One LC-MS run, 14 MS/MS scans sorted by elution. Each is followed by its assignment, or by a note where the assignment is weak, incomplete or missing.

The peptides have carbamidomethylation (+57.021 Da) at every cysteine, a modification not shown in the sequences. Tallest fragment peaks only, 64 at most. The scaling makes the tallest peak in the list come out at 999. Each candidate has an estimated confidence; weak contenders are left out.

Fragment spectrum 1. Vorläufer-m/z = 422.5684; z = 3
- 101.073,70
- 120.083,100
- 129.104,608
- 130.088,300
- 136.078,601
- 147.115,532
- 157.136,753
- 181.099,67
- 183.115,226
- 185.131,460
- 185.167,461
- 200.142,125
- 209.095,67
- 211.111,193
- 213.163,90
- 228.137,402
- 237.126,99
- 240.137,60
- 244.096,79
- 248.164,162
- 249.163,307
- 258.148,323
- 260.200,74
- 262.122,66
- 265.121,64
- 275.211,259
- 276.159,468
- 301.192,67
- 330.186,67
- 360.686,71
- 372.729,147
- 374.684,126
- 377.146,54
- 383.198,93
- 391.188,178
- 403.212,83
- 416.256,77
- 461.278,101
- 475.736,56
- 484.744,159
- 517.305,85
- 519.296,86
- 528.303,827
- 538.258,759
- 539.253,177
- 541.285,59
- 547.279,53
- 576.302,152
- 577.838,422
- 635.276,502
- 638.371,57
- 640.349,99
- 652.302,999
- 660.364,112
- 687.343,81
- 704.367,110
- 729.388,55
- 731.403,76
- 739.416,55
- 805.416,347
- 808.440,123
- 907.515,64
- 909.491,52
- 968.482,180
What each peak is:
  147.115 y1+ +K
  275.211 y2+ +K
  576.302 y5+ +DAD
  704.367 y6+ +Q
  403.212 y7++ +T
  968.482 y8+ +Y
  484.744 y8++
  541.285 y9++ +L
  185.131 b2+ +LA
  461.278 b4+ +LY
  805.416 b7+ +TQD
  129.104 y1-H2O+
  130.088 y1-NH3+
  687.343 y6-NH3+
  475.736 y8-H2O++
  157.136 a2+
  101.073 imm Q
  136.078 imm Y
Sequence: LALYTQDADKK
Match probability: 99%
PTMs: none | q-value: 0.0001

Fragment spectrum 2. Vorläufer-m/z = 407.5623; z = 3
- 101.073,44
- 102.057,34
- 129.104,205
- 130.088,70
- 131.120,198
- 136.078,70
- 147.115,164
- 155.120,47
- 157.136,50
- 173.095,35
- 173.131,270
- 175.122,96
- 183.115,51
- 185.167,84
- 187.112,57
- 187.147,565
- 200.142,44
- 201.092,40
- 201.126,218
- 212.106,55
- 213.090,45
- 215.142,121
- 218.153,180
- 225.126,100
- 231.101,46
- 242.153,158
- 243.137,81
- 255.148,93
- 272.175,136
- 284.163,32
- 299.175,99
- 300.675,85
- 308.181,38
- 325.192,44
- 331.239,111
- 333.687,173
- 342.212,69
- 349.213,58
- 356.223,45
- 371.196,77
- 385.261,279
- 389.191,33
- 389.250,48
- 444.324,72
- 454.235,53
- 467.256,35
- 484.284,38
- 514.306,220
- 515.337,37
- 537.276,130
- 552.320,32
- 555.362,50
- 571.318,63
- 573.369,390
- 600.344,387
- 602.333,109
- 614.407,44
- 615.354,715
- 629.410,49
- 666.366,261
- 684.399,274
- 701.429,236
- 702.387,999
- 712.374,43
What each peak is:
  147.115 y1+ +K
  349.213 y3+ +TT
  537.276 y5+ +GM
  200.142 b2+ +AK
  571.318 b5+ +LEE
  684.399 b6+ +I
  129.104 y1-H2O+
  130.088 y1-NH3+
  183.115 b2-NH3+
  102.057 imm E
Sequence: AKLEEIGMTTK
Match probability: 90%
PTMs: none | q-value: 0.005

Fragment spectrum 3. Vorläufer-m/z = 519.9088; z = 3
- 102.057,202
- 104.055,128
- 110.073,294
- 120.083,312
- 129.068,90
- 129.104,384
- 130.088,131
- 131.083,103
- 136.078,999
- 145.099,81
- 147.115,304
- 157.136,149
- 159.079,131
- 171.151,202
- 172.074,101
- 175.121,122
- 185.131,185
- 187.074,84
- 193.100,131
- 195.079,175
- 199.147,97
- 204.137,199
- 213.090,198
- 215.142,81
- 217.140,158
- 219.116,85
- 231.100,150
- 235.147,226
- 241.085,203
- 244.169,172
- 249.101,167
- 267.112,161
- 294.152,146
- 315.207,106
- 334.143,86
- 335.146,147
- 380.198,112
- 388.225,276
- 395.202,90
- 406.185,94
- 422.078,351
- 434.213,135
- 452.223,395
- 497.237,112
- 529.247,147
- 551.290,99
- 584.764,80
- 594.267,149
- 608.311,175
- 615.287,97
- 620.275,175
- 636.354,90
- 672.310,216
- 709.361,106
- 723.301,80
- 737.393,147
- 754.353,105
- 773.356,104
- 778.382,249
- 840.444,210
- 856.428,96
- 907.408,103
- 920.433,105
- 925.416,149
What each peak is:
  147.115 y1+ +K
  294.152 y2+ +M(ox)
  395.202 y3+ +T
  452.223 y4+ +G
  615.287 y5+ +Y
  672.310 y6+ +G
  773.356 y7+ +T
  920.433 y8+ +F
  529.247 y9++ +H
  129.104 y1-H2O+
  130.088 y1-NH3+
  388.225 y4-CH4SO+
  434.213 y4-H2O+
  551.290 y5-CH4SO+
  608.311 y6-CH4SO+
  709.361 y7-CH4SO+
  856.428 y8-CH4SO+
  584.764 y10-H2O++
  241.085 b2-H2O+
  620.275 b5-H2O+
  925.416 b8-H2O+
  102.057 a1+
  231.100 a2+
  131.083 TG-CO internal
  159.079 TG internal
  249.101 EH-H2O internal
  267.112 EH internal
  380.198 IEH internal
  104.055 imm M
  110.073 imm H
  120.083 imm F
  136.078 imm Y
Sequence: EEIEHFTGYGTM(ox)K
Match probability: 99%
PTMs: oxidation on M12 | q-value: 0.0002

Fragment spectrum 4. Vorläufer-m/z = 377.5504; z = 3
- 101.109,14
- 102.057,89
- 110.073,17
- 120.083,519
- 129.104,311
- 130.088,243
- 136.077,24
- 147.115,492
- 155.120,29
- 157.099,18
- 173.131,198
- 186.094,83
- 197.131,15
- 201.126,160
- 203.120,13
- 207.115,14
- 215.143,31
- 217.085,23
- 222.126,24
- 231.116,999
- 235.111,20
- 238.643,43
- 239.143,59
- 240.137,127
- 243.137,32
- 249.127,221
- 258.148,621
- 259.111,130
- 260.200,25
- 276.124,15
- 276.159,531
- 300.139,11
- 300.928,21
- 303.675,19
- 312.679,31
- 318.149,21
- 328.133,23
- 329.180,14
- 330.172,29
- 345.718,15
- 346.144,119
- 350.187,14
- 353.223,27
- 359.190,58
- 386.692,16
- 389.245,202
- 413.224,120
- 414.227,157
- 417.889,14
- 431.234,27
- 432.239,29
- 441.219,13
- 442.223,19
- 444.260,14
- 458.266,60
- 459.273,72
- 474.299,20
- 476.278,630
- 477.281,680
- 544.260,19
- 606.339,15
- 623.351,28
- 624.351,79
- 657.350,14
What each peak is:
  147.115 y1+ +K
  260.200 y2+ +L
  474.299 y4+ +DV
  444.260 y7++ +YHI
  544.260 b4+
  657.350 b5+ +I
  329.180 b5++
  386.692 b6++ +D
  129.104 y1-H2O+
  130.088 y1-NH3+
  101.109 imm K
  110.073 imm H
  136.077 imm Y
Sequence: DKYHIDVLK
Match probability: 90%
PTMs: none | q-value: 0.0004

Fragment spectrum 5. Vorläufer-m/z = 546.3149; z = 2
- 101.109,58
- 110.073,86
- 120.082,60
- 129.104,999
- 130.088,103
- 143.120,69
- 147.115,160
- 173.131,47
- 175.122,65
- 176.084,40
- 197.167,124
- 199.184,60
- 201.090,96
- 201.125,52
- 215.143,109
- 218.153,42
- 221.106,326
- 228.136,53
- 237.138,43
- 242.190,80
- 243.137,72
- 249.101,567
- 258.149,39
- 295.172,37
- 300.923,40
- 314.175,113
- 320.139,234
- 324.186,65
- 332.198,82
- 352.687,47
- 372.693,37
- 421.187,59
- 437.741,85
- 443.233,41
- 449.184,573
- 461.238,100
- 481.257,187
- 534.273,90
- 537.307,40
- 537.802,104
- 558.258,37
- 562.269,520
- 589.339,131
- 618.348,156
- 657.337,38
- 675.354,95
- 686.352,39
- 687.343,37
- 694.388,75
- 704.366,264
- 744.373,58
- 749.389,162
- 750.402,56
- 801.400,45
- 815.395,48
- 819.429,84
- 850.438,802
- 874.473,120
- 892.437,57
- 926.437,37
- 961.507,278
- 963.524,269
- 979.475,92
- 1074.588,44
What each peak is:
  175.122 y1+ +R
  618.348 y5+
  749.389 y6+ +M
  850.438 y7+ +T
  963.524 y8+ +I
  242.190 b2+ +KI
  101.109 a1+
  537.307 parent-H2O++
  537.802 parent-NH3++
Sequence: KITMAMIQR
Match probability: 99%
PTMs: none | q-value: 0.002

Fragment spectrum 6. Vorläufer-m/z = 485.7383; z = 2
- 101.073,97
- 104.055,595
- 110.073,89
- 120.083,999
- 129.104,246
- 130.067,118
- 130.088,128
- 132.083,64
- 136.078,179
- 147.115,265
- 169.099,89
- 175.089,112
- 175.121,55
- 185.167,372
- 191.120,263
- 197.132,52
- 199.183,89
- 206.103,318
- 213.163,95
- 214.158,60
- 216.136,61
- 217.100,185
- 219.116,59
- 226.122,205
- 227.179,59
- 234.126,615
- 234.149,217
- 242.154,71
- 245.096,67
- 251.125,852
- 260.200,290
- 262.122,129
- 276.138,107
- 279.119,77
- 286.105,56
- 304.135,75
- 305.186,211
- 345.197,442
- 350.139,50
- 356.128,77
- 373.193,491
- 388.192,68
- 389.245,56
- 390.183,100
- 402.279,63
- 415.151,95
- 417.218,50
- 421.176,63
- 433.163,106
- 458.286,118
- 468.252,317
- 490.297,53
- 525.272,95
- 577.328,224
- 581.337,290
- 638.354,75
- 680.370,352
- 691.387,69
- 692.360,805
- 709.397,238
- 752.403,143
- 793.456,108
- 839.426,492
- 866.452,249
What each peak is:
  147.115 y1+ +K
  260.200 y2+ +L
  389.245 y3+ +E
  490.297 y4+ +T
  577.328 y5+ +S
  692.360 y6+ +D
  839.426 y7+ +F
  279.119 b2+ +MF
  129.104 y1-H2O+
  130.088 y1-NH3+
  251.125 a2+
  350.139 FDS internal
  433.163 DSTE internal
  104.055 imm M
  120.083 imm F
Sequence: MFDSTELK
Match probability: 99%
PTMs: none | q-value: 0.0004
Probably mixed in: NFQIYASK (2+), giving y2+ 234.149, b2+ 262.122, y3+ 305.186, b3+ 390.183, y4+ 468.252, y5+ 581.337, y6+ 709.397

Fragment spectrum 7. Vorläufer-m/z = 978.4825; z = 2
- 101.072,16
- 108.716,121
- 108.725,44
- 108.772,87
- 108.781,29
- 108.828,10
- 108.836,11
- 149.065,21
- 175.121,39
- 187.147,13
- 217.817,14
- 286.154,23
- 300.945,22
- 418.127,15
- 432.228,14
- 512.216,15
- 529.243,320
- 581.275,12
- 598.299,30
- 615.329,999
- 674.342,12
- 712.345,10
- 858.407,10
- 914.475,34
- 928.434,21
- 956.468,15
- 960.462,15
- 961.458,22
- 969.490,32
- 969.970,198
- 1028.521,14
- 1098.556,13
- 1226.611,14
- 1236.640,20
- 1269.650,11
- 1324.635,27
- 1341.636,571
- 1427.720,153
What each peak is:
  175.121 y1+ +R
  615.329 y5+
  1028.521 y9+
  1427.720 y12+ +WNV
  286.154 b2+ +RE
  529.243 b5+ +GAD
  928.434 b8+ +WNV
  1098.556 b10+ +GI
  1226.611 b11+ +Q
  1341.636 b12+ +D
  598.299 y5-NH3+
  712.345 y6-H2O+
  512.216 b5-NH3+
  969.970 parent-NH3++
  101.072 imm Q
Sequence: REGADWNVGIQDPNQTR
Match probability: 90%
PTMs: none | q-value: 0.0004

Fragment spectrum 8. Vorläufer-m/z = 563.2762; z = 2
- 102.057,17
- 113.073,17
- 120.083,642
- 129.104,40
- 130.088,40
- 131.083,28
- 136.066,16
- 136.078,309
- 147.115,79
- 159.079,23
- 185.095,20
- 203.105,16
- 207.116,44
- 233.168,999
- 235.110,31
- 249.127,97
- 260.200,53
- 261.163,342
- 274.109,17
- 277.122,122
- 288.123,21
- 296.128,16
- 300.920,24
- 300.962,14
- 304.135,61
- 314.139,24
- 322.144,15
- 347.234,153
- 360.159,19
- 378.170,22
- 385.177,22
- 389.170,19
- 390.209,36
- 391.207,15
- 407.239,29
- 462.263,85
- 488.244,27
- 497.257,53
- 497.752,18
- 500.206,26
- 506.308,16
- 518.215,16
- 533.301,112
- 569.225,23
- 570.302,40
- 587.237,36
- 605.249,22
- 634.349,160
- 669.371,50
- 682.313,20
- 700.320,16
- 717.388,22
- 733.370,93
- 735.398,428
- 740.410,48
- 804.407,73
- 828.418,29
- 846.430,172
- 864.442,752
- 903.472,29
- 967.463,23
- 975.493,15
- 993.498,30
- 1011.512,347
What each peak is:
  147.115 y1+ +K
  260.200 y2+ +L
  407.239 y3+ +M(ox)
  570.302 y4+ +Y
  733.370 y5+ +Y
  804.407 y6+ +A
  967.463 y7+ +Y
  159.079 b2+ +GT
  322.144 b3+ +Y
  129.104 y1-H2O+
  130.088 y1-NH3+
  390.209 y3-NH3+
  669.371 y5-CH4SO+
  740.410 y6-CH4SO+
  903.472 y7-CH4SO+
  304.135 b3-H2O+
  131.083 a2+
  136.078 imm Y
Sequence: GTYAYYM(ox)LK
Match probability: 90%
PTMs: oxidation on M7 | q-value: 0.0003

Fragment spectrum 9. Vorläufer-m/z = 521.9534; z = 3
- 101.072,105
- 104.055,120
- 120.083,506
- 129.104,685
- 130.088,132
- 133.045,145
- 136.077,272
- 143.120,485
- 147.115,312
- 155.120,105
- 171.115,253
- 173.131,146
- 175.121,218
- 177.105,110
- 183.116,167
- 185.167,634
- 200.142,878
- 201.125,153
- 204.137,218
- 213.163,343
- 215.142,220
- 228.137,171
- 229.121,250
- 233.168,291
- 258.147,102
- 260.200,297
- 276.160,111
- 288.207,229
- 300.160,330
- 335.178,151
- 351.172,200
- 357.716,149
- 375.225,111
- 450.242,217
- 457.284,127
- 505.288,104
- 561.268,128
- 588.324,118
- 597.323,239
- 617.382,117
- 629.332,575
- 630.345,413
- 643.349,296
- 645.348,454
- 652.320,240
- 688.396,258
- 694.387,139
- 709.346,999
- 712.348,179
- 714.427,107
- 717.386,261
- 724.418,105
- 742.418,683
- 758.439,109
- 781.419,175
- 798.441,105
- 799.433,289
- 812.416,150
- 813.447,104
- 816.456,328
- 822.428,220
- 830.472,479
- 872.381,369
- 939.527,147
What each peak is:
  147.115 y1+ +K
  204.137 y2+ +G
  351.172 y3+ +M(ox)
  450.242 y4+ +V
  652.320 y6+ +MA
  709.346 y7+ +G
  822.428 y8+ +I
  643.349 b6+
  742.418 b7+ +V
  129.104 y1-H2O+
  130.088 y1-NH3+
  457.284 y5-CH4SO+
  588.324 y6-CH4SO+
  645.348 y7-CH4SO+
  724.418 b7-H2O+
  714.427 a7+
  300.160 EIG internal
  101.072 imm Q
  104.055 imm M
Sequence: SKQEIGVIGMAVM(ox)GK
Match probability: 50%
Close rivals: SKQEIGVIGM(ox)AVMGK (45%)

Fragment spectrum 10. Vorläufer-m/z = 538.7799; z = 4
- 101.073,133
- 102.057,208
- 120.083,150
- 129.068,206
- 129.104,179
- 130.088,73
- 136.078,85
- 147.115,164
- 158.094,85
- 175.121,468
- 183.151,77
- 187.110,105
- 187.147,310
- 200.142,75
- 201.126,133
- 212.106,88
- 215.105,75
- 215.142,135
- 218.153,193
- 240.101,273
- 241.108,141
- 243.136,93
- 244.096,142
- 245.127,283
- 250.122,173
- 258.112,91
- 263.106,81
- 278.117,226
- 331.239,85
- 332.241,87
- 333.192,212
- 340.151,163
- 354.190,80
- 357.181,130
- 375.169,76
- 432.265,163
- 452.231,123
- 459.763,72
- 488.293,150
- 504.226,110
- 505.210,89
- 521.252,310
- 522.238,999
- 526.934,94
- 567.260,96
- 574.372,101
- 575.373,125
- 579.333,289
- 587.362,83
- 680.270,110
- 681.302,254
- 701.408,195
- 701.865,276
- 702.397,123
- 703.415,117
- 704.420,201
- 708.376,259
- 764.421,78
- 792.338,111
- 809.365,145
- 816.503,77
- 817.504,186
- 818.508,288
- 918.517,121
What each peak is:
  175.121 y1+ +R
  452.231 y3+ +NY
  567.260 y4+ +D
  681.302 y5+ +N
  809.365 y6+ +Q
  488.293 b4+
  587.362 b5+ +V
  701.408 b6+ +N
  158.094 y1-NH3+
  792.338 y6-NH3+
  101.073 imm Q
  102.057 imm E
  136.078 imm Y
Sequence: KPYVVNIEEATVQNDNYR
Match probability: 90%
PTMs: none | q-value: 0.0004
Probably mixed in: QESQHSPIEFVTGR (3+), giving b2+ 258.112, y3+ 333.192, y4+ 432.265, y5+ 579.333, y6+ 708.376, y8+ 918.517

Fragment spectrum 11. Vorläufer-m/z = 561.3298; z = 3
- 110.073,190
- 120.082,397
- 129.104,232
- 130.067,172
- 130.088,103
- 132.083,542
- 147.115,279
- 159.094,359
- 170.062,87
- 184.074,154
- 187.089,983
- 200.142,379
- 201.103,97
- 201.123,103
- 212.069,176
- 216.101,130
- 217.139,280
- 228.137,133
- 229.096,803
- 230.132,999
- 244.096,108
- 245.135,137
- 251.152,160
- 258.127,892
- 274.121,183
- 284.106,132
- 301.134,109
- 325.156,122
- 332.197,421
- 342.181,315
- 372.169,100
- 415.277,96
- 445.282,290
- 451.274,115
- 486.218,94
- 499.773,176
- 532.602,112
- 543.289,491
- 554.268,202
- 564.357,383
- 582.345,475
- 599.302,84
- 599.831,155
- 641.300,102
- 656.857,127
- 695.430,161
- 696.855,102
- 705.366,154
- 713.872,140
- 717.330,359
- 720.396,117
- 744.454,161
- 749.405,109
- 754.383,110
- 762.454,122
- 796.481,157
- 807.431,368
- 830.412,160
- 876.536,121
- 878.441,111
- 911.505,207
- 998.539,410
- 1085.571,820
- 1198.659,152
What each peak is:
  147.115 y1+ +K
  720.396 y7+
  807.431 y8+ +S
  251.152 b2+ +HL
  451.274 b4+ +TV
  564.357 b5+ +L
  762.454 b7+ +PT
  129.104 y1-H2O+
  130.088 y1-NH3+
  200.142 y2-H2O+
  201.123 y2-NH3+
  744.454 b7-H2O+
  110.073 imm H
Sequence: HLTVLPTISSTNTVAK
Match probability: 90%
PTMs: none | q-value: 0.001

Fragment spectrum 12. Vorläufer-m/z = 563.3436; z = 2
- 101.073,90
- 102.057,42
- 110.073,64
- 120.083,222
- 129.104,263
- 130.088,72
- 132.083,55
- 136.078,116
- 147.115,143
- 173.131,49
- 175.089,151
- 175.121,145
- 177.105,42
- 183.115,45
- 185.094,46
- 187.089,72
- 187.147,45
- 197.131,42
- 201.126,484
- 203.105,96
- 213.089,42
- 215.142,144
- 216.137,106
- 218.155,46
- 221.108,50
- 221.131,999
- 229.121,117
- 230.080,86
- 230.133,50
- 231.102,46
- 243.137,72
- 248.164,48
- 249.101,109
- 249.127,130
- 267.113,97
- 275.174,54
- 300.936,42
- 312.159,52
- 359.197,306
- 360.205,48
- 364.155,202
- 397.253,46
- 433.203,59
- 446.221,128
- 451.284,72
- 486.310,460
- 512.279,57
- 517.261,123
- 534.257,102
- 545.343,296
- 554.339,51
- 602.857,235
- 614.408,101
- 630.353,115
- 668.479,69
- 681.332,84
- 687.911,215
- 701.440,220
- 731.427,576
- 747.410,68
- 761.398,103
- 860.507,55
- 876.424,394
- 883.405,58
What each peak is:
  175.121 y1+ +R
  486.310 y4+ +PTL
  614.408 y5+ +K
  701.440 y6+ +S
  451.284 y8++ +SL
  312.159 b3+ +(pyro)-QLS
  512.279 b5+ +LS
  197.131 a2+
  554.339 parent-H2O++
  101.073 imm Q
Sequence: (pyro)-QLSLSKPTLR
Match probability: 90%
PTMs: cyclisation to pyroglutamate on the N-terminus | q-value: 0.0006
Probably mixed in: TFDMLASPDK (2+), giving y1+ 147.115, b2+ 249.127, y3+ 359.197, b3+ 364.155, y6+ 630.353, y7+ 761.398, y8+ 876.424

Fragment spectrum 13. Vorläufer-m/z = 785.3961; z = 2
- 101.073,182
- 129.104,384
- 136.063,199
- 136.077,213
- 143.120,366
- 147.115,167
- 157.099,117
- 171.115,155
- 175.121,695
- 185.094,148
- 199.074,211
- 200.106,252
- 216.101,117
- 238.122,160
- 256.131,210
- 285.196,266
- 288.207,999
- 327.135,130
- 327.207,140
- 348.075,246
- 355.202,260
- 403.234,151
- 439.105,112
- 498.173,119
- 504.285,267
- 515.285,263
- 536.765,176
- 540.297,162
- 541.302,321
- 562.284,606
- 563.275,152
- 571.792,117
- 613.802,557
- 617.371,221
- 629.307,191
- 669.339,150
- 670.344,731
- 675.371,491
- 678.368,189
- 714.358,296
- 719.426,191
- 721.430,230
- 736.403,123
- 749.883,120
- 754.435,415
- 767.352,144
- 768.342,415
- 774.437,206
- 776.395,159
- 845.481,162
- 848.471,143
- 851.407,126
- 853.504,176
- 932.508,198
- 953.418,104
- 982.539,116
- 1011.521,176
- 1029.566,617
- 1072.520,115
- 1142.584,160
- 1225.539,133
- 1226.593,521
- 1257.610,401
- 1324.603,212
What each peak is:
  175.121 y1+ +R
  403.234 y3+ +LD
  504.285 y4+ +T
  617.371 y5+ +L
  754.435 y6+ +H
  853.504 y7+ +V
  982.539 y8+ +E
  1142.584 y9+ +C
  571.792 y9++
  1257.610 y10+ +D
  629.307 y10++
  714.358 y12++ +GI
  749.883 y13++ +A
  200.106 b3+ +AAG
  953.418 b9+
  736.403 y6-H2O+
  563.275 y9-NH3++
  776.395 parent-H2O++
Sequence: AAGIDCEVHLTLDR
Match probability: 99%
PTMs: only the fixed ones | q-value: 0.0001

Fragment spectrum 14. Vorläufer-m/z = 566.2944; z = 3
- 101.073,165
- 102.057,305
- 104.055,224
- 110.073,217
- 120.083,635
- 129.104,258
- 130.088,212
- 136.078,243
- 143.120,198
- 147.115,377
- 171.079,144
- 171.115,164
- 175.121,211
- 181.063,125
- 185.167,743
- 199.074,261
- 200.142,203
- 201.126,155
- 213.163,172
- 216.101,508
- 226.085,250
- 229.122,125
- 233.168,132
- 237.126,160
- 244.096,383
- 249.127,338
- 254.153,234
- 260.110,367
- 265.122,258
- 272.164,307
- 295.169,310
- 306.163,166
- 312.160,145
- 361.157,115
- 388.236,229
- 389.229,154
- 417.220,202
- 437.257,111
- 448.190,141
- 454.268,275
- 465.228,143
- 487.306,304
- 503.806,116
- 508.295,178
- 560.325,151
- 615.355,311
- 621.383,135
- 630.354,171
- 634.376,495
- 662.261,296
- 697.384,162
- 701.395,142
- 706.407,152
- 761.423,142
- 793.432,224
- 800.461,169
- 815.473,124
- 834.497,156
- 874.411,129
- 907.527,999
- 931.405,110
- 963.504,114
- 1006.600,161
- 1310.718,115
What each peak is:
  147.115 y1+ +K
  560.325 y4+ +NWL
  697.384 y5+ +H
  907.527 y7+ +PL
  454.268 y7++
  1006.600 y8+ +V
  503.806 y8++
  244.096 b2+ +NE
  129.104 y1-H2O+
  130.088 y1-NH3+
  793.432 y6-NH3+
  226.085 b2-H2O+
  216.101 a2+
  361.157 TMQ internal
  448.190 STMQ internal
  761.423 PLHNWL internal
  101.073 imm Q
  102.057 imm E
  104.055 imm M
  110.073 imm H
Sequence: NESTMQVPLHNWLK
Match probability: 90%
PTMs: none | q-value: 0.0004
Probably mixed in: M(ox)RDENLSSLFVVNR (3+), giving y1+ 175.121, y3+ 388.236, y4+ 487.306, y5+ 634.376, b5+ 662.261, y7+ 834.497

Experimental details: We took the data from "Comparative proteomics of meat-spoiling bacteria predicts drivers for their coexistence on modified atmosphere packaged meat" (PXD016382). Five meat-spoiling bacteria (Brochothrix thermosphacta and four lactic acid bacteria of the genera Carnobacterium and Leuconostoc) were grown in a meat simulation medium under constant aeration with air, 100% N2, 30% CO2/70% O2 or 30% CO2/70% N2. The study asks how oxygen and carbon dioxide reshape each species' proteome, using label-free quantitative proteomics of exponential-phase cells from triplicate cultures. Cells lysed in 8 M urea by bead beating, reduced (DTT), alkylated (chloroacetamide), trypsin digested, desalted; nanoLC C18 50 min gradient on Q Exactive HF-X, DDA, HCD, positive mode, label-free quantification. Experimental condition: material: bacterial cells; medium: meat simulation medium; time: exponential growth phase. Protease: trypsin. Mass spectrometer: Q Exactive HF-X. Fragmentation method: HCD.